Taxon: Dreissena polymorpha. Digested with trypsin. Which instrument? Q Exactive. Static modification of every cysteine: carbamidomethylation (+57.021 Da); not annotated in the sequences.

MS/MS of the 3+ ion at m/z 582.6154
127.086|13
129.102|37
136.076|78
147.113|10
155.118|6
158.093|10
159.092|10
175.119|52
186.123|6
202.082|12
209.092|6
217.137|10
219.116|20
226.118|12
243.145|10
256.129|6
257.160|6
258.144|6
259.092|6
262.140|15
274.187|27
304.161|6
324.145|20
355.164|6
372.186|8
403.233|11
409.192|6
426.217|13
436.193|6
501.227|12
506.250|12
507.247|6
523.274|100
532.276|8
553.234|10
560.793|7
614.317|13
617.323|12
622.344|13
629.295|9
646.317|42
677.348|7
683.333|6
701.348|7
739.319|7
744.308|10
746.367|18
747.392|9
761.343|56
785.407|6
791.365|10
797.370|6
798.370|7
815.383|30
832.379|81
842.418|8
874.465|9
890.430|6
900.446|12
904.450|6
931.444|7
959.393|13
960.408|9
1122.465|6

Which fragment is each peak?
158.093 [y(1)-NH3+], 175.119 [y(1)+], 202.082 [SN internal], 226.118 [b(2)-NH3+], 243.145 [b(2)+], 257.160 [y(2)-NH3+], 258.144 [KE internal], 259.092 [EE internal], 274.187 [y(2)+], 355.164 [b(3)-NH3+], 372.186 [b(3)+], 403.233 [y(3)+], 501.227 [b(4)+], 532.276 [y(4)+], 614.317 [b(5)+], 629.295 [y(5)-NH3+], 646.317 [y(5)+], 683.333 [b(6)-H2O+], 701.348 [b(6)+], 744.308 [y(6)-NH3+], 761.343 [y(6)+], 797.370 [b(7)-H2O+], 798.370 [b(7)-NH3+], 815.383 [b(7)+], 832.379 [y(7)+], 931.444 [y(8)+]

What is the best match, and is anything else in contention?
NKEELSNVADNEEVR, 98%

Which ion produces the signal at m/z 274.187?
The peak at m/z 274.187 is y(2)+: the last 2 residues (VR), charge 1+.

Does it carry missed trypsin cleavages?
The count is 1, after K2.